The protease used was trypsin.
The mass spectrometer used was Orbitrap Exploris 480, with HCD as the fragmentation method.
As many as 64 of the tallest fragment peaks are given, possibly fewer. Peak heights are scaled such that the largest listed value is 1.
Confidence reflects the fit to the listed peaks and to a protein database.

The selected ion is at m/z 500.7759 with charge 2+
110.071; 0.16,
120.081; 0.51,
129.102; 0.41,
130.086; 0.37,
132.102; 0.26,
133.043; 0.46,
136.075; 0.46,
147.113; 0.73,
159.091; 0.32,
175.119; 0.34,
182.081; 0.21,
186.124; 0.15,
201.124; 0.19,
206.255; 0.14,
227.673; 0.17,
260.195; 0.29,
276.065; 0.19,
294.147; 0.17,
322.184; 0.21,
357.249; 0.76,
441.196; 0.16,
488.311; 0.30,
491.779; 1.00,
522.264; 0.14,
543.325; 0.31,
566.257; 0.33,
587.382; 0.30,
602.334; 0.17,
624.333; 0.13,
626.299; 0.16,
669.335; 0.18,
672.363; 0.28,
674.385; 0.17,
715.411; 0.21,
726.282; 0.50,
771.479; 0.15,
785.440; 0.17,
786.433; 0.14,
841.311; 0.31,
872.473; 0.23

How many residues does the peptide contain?
Peptide length = 8 residues.

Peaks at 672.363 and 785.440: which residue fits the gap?
The difference is 113.077, which corresponds to leucine or isoleucine (L/I), residue mass 113.084.

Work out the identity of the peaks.
147.113 -> y1 +K, 260.195 -> y2 +L, 357.249 -> y3 +P, 543.325 -> y4 +W, 672.363 -> y5 +E, 785.440 -> y6 +I, 872.473 -> y7 +S, 129.102 -> y1-H2O, 130.086 -> y1-NH3, 441.196 -> b4-NH3, 626.299 -> b5-H2O, 491.779 -> parent-H2O^2+, 201.124 -> int. SI, 159.091 -> imm W

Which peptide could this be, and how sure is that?
QSIEWPLK
Estimated confidence: confident, 99%

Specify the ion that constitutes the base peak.
The m/z 491.779 peak is parent-H2O^2+, meaning the whole peptide after loss of water.

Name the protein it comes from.
ATPase family gene 2 protein homolog B (AFG2B, Q9BVQ7), residues 478 to 485.

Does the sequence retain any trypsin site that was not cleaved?
None present.

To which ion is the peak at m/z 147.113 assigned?
At m/z 147.113: y1, corresponding to the last residue (K), charge 1+.